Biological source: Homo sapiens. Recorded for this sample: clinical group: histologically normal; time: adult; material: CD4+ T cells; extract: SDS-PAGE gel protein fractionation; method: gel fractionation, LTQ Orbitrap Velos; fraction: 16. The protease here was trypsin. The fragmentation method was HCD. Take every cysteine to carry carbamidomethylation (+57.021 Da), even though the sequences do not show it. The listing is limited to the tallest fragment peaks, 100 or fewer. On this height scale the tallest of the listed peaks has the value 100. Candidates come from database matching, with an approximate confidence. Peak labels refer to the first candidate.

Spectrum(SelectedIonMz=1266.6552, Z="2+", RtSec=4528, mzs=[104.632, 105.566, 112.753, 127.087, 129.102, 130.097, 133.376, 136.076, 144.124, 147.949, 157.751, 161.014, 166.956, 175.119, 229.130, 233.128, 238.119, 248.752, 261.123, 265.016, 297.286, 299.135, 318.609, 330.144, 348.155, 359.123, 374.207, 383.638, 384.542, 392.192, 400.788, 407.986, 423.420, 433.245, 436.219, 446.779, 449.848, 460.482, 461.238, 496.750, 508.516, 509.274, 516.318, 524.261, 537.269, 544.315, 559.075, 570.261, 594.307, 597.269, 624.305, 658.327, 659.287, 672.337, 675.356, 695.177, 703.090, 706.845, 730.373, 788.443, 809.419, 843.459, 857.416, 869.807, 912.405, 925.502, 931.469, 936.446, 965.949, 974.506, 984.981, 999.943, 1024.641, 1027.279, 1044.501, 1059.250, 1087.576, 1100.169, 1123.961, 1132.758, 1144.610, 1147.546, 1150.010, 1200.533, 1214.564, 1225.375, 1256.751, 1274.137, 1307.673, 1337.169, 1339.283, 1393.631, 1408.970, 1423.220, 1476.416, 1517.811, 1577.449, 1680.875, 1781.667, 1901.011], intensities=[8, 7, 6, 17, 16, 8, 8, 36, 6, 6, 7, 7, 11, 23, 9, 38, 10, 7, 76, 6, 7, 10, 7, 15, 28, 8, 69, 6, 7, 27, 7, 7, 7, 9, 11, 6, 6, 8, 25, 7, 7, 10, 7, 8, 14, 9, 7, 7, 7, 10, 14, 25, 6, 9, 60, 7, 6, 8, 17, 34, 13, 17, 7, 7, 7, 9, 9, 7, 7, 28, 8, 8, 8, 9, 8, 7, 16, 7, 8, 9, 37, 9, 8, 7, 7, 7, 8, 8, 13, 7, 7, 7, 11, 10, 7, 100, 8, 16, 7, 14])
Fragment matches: 175.119 -> y1 +R | 675.356 -> y6 | 788.443 -> y7 +L | 974.506 -> y9 +GE | 1144.610 -> y11 +GL | 1307.673 -> y12 +Y | 1517.811 -> y14 +PL | 1680.875 -> y15 +Y | 392.192 -> b3 +[+43.0058]-YGK | 229.130 -> y2-17 | 658.327 -> y6-17 | 330.144 -> internal SPY-18 | 348.155 -> internal SPY | 374.207 -> internal PYL | 461.238 -> internal SPYL | 537.269 -> internal PYLY | 544.315 -> internal PLYGL | 136.076 -> imm. Y
Candidate: [+43.0058]-YGKSPYLYPLYGLGELPQGFAR [moderate] / YGK[+43.0058]SPYLYPLYGLGELPQGFAR [very weak]
Neutral mass: 2531.296 Da